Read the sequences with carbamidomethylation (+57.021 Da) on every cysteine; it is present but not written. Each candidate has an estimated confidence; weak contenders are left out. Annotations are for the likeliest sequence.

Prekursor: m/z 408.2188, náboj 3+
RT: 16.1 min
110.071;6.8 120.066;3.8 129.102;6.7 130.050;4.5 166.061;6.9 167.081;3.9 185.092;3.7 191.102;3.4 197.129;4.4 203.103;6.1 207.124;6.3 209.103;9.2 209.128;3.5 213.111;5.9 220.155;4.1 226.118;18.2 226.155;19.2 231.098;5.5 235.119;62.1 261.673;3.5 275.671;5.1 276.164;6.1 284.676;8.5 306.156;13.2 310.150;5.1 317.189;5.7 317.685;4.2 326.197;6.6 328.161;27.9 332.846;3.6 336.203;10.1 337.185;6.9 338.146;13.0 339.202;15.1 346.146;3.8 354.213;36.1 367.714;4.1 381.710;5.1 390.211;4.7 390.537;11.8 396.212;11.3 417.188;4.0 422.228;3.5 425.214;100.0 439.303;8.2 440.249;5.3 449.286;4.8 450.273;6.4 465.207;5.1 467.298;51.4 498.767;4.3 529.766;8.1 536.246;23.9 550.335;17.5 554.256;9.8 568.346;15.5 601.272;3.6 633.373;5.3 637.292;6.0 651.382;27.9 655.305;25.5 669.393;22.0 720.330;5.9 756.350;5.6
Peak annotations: 110.071 (imm H), 120.066 (y1), 185.092 (int(TT-H2O)), 191.102 (y2), 203.103 (int(TT)), 207.124 (int(PH-CO)), 209.103 (int(HA)), 209.128 (b2-NH3), 213.111 (y4++), 226.118 (int(PQ)), 226.155 (b2), 231.098 (int(TE)), 235.119 (int(PH)), 275.671 (b5-H2O++), 276.164 (b5-NH3++), 284.676 (b5++), 306.156 (int(PHA)), 310.150 (y3-H2O), 326.197 (b6-H2O++), 328.161 (y3), 336.203 (b3-H2O), 337.185 (b3-NH3), 339.202 (int(PQI)), 354.213 (b3), 425.214 (y4), 439.303 (a4), 440.249 (int(PQIT)), 449.286 (b4-H2O), 450.273 (b4-NH3), 465.207 (int(TEPH)), 467.298 (b4), 536.246 (y5-H2O), 550.335 (b5-H2O), 554.256 (y5), 568.346 (b5), 637.292 (y6-H2O), 651.382 (b6-H2O), 655.305 (y6), 669.393 (b6), 756.350 (y7)
Suggested sequence: KPQITTEPHAT
Conf.: 99%
Mods: none
Elemental formula: C53H87N15O18
Explained intensity: 82%
Bonds covered: 9 of 10
Neutral mass: 1221.635 Da

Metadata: Recorded for this sample: run type: standard. Method used for fragmentation: HCD. Sample: chemically synthesised peptides.